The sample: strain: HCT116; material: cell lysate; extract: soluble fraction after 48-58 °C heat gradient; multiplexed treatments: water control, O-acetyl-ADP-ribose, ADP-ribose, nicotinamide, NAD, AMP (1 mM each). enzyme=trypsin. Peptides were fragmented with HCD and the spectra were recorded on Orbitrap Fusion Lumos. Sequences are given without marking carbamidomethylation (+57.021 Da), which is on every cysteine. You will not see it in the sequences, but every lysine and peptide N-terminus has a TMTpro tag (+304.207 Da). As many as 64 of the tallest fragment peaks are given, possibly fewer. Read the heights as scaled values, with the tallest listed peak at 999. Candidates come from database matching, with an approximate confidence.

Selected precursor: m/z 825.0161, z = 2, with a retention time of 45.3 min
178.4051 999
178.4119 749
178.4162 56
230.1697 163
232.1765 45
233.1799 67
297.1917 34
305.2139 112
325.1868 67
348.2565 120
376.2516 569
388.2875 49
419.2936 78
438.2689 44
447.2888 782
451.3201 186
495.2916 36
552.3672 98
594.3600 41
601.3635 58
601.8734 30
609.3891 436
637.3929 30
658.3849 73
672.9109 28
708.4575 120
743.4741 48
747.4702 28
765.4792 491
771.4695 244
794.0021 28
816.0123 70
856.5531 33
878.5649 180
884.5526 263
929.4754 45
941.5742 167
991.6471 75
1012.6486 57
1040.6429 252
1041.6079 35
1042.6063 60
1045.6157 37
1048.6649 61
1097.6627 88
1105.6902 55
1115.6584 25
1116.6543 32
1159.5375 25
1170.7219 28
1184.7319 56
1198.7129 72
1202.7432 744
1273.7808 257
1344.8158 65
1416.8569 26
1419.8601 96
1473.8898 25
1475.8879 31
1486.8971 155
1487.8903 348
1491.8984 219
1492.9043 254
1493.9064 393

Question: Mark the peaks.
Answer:
y1 +K 451.3201
y2 +T 552.3672
y3 +G 609.3891
y4 +V 708.4575
y5 +G 765.4792
y6 +I 878.5649
y7 +L 991.6471
y8 +G 1048.6649
y9 +G 1105.6902
y10 +P 1202.7432
y10++ 601.8734
y11 +A 1273.7808
y11++ 637.3929
b1 +A 376.2516
b2 +A 447.2888
b4 +PG 601.3635
b5 +G 658.3849
b6 +L 771.4695
b7 +I 884.5526
b8 +G 941.5742
b9 +V 1040.6429
b10 +G 1097.6627
b11 +T 1198.7129
y5-H2O 747.4702
y10-H2O 1184.7319
a1 348.2565
a2 419.2936
a6 743.4741
a7 856.5531
a9 1012.6486
a11 1170.7219
precursor-H2O++ 816.0123
int PGGL 325.1868
int PGGLI 438.2689
int PGGLIG 495.2916
intact tag 305.2139

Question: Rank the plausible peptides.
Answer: AAPGGLIGVGTK, 99%

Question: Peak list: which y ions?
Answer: y1, y2, y3, y4, y5, y6, y7, y8, y9, y10 and y11.

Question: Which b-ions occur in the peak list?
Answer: b1, b2, b4, b5, b6, b7, b8, b9, b10 and b11.

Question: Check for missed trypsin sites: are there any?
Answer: None.

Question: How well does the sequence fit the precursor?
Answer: The theoretical value, m/z 825.0157, yields a relative error of +0.5 ppm.